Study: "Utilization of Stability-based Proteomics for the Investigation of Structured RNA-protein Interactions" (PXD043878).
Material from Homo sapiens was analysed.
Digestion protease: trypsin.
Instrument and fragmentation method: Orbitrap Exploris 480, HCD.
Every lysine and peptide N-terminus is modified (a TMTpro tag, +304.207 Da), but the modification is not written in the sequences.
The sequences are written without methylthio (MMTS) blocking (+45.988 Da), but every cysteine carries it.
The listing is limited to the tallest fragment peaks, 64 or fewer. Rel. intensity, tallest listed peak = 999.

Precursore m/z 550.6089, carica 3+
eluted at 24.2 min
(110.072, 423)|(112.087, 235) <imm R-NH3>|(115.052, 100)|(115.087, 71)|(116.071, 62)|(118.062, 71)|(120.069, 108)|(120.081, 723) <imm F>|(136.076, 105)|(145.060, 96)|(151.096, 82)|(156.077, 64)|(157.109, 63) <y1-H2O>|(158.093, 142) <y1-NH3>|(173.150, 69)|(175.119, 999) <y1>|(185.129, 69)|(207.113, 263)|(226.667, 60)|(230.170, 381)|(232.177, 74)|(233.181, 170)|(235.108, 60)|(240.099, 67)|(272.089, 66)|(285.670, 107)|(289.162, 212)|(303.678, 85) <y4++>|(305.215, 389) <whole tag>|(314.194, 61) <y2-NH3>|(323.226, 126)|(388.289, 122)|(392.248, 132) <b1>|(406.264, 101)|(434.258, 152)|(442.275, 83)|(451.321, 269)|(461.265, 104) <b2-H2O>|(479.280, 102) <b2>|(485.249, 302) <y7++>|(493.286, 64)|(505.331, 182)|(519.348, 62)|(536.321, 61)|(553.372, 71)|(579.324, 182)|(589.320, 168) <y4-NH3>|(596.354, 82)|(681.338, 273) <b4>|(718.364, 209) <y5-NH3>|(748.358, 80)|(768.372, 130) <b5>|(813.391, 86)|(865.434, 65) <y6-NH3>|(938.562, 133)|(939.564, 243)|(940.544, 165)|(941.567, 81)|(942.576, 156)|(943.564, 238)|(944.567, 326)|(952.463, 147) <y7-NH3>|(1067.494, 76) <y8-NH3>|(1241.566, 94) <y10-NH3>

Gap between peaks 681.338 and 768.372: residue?
Peak-to-peak difference 87.034; matches serine (S), residue mass 87.032.

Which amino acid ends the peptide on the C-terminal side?
Arginine, symbol R.

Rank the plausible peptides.
  SSSDSFEQFRR: confident, 99%

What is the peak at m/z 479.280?
m/z 479.280 represents b2, namely the first 2 residues (SS), charge 1+.

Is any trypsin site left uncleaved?
1, located after R10.

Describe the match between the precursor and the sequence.
-4.9 ppm, based on a calculated m/z of 550.6116.

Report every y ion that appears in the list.
y1, y4 and y7.